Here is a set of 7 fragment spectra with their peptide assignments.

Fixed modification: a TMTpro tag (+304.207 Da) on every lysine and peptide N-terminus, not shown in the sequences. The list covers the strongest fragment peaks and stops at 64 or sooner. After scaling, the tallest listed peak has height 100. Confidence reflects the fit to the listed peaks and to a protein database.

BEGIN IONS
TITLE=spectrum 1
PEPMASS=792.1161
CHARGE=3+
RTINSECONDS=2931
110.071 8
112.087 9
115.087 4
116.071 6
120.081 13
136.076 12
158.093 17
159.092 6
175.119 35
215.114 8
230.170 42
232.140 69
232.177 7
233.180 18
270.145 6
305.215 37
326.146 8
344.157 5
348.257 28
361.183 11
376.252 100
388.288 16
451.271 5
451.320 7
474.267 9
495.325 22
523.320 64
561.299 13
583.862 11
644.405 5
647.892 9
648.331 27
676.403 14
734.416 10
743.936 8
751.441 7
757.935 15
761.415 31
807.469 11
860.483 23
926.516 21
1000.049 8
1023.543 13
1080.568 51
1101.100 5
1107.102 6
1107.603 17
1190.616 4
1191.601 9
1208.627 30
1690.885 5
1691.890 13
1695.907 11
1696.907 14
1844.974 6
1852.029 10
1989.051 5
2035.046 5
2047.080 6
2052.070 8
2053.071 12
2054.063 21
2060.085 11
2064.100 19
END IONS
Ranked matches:
* AFPNKQGYVLSSIEGR	99%
Formula: C95[13C]14H174N24[15N]4O30; Order taken from the database: P3-N4
Assigned peaks:
m/z 112.087: R-NH3 immonium
m/z 120.081: F immonium
m/z 136.076: Y immonium
m/z 158.093: y1-NH3
m/z 175.119: y1
m/z 215.114: y2-NH3
m/z 232.140: y2
m/z 305.215: cleaved tag
m/z 344.157: y3-NH3
m/z 348.257: a1
m/z 361.183: y3
m/z 376.252: b1
m/z 474.267: y4
m/z 495.325: a2
m/z 523.320: b2
m/z 561.299: y5
m/z 583.862: b5 2+
m/z 644.405: PNK internal
m/z 647.892: b6 2+
m/z 648.331: y6
m/z 676.403: b7 2+
m/z 734.416: b4
m/z 757.935: b8 2+
m/z 761.415: y7
m/z 807.469: b9 2+
m/z 860.483: y8
m/z 926.516: y14 2+
m/z 1000.049: y15 2+
m/z 1023.543: y9
m/z 1080.568: y10
m/z 1190.616: y11-H2O
m/z 1191.601: y11-NH3
m/z 1208.627: y11
m/z 1852.029: y14

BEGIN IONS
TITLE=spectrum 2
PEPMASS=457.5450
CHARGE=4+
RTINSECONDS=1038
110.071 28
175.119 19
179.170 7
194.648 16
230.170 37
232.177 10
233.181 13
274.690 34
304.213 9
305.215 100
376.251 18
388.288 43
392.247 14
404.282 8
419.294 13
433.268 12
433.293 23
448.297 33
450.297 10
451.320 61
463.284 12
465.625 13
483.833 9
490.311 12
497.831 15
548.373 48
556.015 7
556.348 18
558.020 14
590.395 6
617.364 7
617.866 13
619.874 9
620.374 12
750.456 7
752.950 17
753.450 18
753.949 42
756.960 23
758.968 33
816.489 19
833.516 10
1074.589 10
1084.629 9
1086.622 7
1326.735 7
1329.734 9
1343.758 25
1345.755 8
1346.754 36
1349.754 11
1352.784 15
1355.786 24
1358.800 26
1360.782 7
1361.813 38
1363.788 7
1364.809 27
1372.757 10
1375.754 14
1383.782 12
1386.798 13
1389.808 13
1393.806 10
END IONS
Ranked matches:
* SAKVPERK	90%
Formula: C63[13C]21H146N16[15N]6O21; Order taken from the database: P5-E6
Assigned peaks:
m/z 304.213: y2 2+
m/z 305.215: cleaved tag
m/z 392.247: b1
m/z 448.297: b3 2+
m/z 451.320: y1
m/z 463.284: b2
m/z 497.831: b4 2+
m/z 590.395: y2-NH3
m/z 816.489: y4-NH3
m/z 833.516: y4

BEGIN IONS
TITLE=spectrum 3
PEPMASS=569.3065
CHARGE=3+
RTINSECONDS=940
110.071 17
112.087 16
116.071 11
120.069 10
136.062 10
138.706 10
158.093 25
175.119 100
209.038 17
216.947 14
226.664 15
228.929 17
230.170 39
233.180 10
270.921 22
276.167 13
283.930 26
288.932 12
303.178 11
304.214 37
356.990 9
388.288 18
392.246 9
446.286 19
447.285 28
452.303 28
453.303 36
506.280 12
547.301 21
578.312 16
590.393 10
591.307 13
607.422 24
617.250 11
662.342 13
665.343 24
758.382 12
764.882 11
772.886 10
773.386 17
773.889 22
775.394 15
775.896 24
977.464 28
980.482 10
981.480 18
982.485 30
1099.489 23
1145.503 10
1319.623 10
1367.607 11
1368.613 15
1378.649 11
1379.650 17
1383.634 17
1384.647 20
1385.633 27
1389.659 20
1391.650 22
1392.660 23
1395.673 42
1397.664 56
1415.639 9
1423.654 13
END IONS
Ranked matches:
* SEGSMSTDKR	98%
Formula: C57[13C]14H122N16[15N]4O25S; Order taken from the database: E2-G3, M5-D8
Assigned peaks:
m/z 112.087: R-NH3 immonium
m/z 158.093: y1-NH3
m/z 175.119: y1
m/z 304.214: y2 2+
m/z 392.246: b1
m/z 578.312: b3
m/z 590.393: y2-NH3
m/z 607.422: y2
m/z 665.343: b4
m/z 1099.489: b8

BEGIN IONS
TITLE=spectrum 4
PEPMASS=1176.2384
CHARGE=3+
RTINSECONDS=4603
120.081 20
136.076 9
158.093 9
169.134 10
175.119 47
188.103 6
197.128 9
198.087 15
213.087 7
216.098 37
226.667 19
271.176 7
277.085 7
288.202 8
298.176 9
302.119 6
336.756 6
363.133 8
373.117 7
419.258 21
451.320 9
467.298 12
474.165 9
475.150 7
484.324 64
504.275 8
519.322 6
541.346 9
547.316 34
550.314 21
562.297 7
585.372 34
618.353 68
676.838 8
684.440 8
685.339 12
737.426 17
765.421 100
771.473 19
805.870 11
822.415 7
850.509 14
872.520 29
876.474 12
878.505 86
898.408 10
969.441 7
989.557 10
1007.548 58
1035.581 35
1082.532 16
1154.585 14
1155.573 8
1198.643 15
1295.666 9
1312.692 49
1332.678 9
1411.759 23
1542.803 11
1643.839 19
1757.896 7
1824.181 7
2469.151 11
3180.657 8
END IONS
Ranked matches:
* NQAFIEM[+15.9949]NTEEAANTMVNYYTSVTPVLR	99%
Formula: C147[13C]7H241N37[15N]2O51S2; Order taken from the database: N8-A13, P25-V26
Assigned peaks:
m/z 120.081: F immonium
m/z 136.076: Y immonium
m/z 158.093: y1-NH3
m/z 169.134: PV-CO internal
m/z 175.119: y1
m/z 188.103: NT-CO internal
m/z 197.128: PV internal
m/z 198.087: NT-H2O internal
m/z 216.098: NT internal
m/z 271.176: y2-NH3
m/z 277.085: EM[+15.9949] internal
m/z 288.202: y2
m/z 298.176: VTP internal
m/z 363.133: M[+15.9949]NT internal
m/z 419.258: b1
m/z 467.298: y4-NH3
m/z 484.324: y4
m/z 519.322: a2
m/z 547.316: b2
m/z 585.372: y5
m/z 618.353: b3
m/z 684.440: y6
m/z 737.426: a4
m/z 765.421: b4
m/z 771.473: y7
m/z 850.509: a5
m/z 872.520: y8
m/z 878.505: b5
m/z 1007.548: b6
m/z 1035.581: y9
m/z 1154.585: b7
m/z 1198.643: y10
m/z 1295.666: y11-NH3
m/z 1312.692: y11
m/z 1411.759: y12
m/z 1542.803: y13
m/z 1643.839: y14
m/z 1757.896: y15

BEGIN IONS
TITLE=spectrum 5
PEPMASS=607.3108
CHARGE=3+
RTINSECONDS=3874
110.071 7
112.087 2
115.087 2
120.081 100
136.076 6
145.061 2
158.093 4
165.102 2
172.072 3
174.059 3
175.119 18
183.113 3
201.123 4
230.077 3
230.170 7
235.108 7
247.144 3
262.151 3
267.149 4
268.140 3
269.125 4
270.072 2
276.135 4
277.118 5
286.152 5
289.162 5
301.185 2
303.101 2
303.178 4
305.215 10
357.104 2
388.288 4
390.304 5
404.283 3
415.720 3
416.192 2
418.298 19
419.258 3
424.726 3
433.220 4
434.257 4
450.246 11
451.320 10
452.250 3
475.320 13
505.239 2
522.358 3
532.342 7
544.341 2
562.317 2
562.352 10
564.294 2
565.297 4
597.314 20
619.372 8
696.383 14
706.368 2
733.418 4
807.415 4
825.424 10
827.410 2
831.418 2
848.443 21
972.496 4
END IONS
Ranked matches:
* LGSGNDFEVFFQR	99%
Formula: C77[13C]7H123N19[15N]2O24; Order taken from the database: none
Assigned peaks:
m/z 112.087: R-NH3 immonium
m/z 120.081: F immonium
m/z 145.061: GS internal
m/z 158.093: y1-NH3
m/z 172.072: GN internal
m/z 175.119: y1
m/z 230.077: ND internal
m/z 247.144: VF internal
m/z 276.135: FQ internal
m/z 277.118: FE internal
m/z 286.152: y2-NH3
m/z 303.178: y2
m/z 305.215: cleaved tag
m/z 390.304: a1
m/z 418.298: b1
m/z 433.220: y3-NH3
m/z 450.246: y3
m/z 475.320: b2
m/z 544.341: b3-H2O
m/z 562.352: b3
m/z 597.314: y4
m/z 619.372: b4
m/z 696.383: y5
m/z 733.418: b5
m/z 807.415: y6-H2O
m/z 825.424: y6
m/z 831.418: b6-NH3
m/z 848.443: b6
m/z 972.496: y7

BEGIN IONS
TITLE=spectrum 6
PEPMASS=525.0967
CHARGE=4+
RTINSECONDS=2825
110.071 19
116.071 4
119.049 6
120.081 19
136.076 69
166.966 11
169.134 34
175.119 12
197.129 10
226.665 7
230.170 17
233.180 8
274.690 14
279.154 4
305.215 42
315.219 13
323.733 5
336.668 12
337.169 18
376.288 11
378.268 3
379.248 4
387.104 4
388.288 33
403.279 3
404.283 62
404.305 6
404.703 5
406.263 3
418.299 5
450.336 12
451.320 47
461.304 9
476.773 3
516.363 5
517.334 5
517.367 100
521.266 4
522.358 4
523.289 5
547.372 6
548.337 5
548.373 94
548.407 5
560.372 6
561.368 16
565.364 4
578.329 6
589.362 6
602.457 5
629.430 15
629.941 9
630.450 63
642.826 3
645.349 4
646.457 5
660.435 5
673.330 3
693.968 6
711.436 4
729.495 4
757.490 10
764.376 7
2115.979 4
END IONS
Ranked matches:
* VLIPVKQYPK	99%
Formula: C82[13C]21H172N16[15N]6O22; Order taken from the database: P4-K6
Assigned peaks:
m/z 136.076: Y immonium
m/z 169.134: PV-CO internal
m/z 197.129: PV internal
m/z 274.690: y2 2+
m/z 305.215: cleaved tag
m/z 376.288: a1
m/z 404.283: b1
m/z 451.320: y1
m/z 517.367: b2
m/z 548.373: y2
m/z 561.368: KQ internal
m/z 565.364: y9 3+
m/z 602.457: a3
m/z 629.430: PVK internal
m/z 629.941: b6 2+
m/z 630.450: b3
m/z 660.435: VKQ internal
m/z 693.968: b7 2+
m/z 711.436: y3
m/z 757.490: PVKQ internal

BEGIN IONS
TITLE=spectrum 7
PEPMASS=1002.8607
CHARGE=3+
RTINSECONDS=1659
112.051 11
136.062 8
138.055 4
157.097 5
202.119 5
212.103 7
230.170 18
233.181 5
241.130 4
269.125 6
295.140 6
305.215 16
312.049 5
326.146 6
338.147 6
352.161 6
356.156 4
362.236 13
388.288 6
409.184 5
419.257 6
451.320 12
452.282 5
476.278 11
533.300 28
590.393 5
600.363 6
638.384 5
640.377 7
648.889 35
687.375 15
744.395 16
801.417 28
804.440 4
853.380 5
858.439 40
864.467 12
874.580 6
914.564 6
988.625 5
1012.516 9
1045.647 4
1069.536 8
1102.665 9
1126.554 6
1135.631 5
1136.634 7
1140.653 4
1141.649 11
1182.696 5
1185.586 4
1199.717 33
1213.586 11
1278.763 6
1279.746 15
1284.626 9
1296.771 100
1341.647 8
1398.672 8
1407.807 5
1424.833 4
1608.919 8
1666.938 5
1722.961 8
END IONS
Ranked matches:
* GGGGPGGGGPGGGSAGGPSQPPGGGGPGIRK	99%
Formula: C114[13C]14H206N38[15N]4O41; Order taken from the database: P5-G6, P10-G11, P18-S19, P27-R30
Assigned peaks:
m/z 212.103: GGP internal
m/z 269.125: GGGP internal
m/z 305.215: cleaved tag
m/z 326.146: PGGGG internal
m/z 356.156: PGGGS internal
m/z 362.236: b1
m/z 419.257: b2
m/z 451.320: y1
m/z 476.278: b3
m/z 533.300: b4
m/z 590.393: y2-NH3
m/z 600.363: y10 2+
m/z 640.377: y11-NH3 2+
m/z 648.889: y11 2+
m/z 687.375: b6
m/z 744.395: b7
m/z 801.417: b8
m/z 858.439: b9
m/z 874.580: y5
m/z 988.625: y7
m/z 1012.516: b11
m/z 1045.647: y8
m/z 1069.536: b12
m/z 1102.665: y9
m/z 1126.554: b13
m/z 1182.696: y10-NH3
m/z 1185.586: a14
m/z 1199.717: y10
m/z 1213.586: b14
m/z 1279.746: y11-NH3
m/z 1284.626: b15
m/z 1296.771: y11
m/z 1341.647: b16
m/z 1398.672: b17
m/z 1407.807: y12-NH3
m/z 1424.833: y12
m/z 1608.919: y14
m/z 1722.961: y16

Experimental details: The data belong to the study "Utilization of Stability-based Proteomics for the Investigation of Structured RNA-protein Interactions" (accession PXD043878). The sample was sourced from Homo sapiens. Sample conditions: strain: LNCaP; material: nuclear lysate. The proteins were cleaved with trypsin. Spectra from Orbitrap Exploris 480, fragmentation method HCD.